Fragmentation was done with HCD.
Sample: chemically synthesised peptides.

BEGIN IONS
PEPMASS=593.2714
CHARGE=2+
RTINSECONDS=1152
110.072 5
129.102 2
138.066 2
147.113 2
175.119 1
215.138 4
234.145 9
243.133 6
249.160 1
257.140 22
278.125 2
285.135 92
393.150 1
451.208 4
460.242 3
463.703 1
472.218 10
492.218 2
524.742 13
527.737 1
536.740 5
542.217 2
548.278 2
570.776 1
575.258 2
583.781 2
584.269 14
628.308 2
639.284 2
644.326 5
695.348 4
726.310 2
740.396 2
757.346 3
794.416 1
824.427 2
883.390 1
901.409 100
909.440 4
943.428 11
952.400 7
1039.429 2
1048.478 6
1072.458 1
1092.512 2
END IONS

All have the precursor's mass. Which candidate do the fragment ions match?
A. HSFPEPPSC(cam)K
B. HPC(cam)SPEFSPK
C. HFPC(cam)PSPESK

C (HFPC(cam)PSPESK).

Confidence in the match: 99%
Matched peaks: 147.113 is y1 | 234.145 is y2 | 460.242 is y4 | 644.326 is y6 | 901.409 is y8 | 451.208 is y8(2+) | 1048.478 is y9 | 524.742 is y9(2+) | 285.135 is b2 | 542.217 is b4 | 726.310 is b6 | 952.400 is b8 | 1039.429 is b9 | 129.102 is y1-H2O | 883.390 is y8-H2O | 257.140 is a2 | 584.269 is p-H2O(2+) | 110.072 is Imm-H